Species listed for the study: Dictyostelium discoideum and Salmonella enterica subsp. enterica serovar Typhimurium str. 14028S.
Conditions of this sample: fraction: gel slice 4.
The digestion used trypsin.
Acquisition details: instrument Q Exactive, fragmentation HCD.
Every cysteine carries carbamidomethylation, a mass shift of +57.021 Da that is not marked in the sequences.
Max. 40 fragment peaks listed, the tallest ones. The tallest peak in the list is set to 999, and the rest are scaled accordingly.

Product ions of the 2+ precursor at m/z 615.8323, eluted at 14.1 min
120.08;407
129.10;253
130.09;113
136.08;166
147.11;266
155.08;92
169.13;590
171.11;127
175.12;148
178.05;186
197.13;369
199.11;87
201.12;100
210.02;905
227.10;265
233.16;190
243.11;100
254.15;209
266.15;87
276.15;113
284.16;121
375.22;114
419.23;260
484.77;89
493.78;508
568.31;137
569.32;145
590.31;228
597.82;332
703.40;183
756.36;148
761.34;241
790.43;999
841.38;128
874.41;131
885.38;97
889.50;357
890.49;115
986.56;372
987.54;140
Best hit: (ac)-TTPVSLSQVEK (prob. 99%)
Modified residues: acetylation on the N-terminus
Molecular formula: C53H91N13O20
Mass error: -0.2 ppm
Bonds covered: 8 of 10
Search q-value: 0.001
Protein: Rho GTPase-activating protein gacW (gacW, Q54G18)
Protein positions: 2-12
Order taken from the database: T1-T2, S7-Q8
Explained peaks:
129.10 y1-H2O
130.09 y1-NH3
147.11 y1
227.10 b2-H2O
266.15 int(PVS-H2O)
276.15 y2
284.16 int(PVS)
375.22 y3
484.77 y9-H2O 2+
493.78 y9 2+
590.31 y5
703.40 y6
790.43 y7
889.50 y8
986.56 y9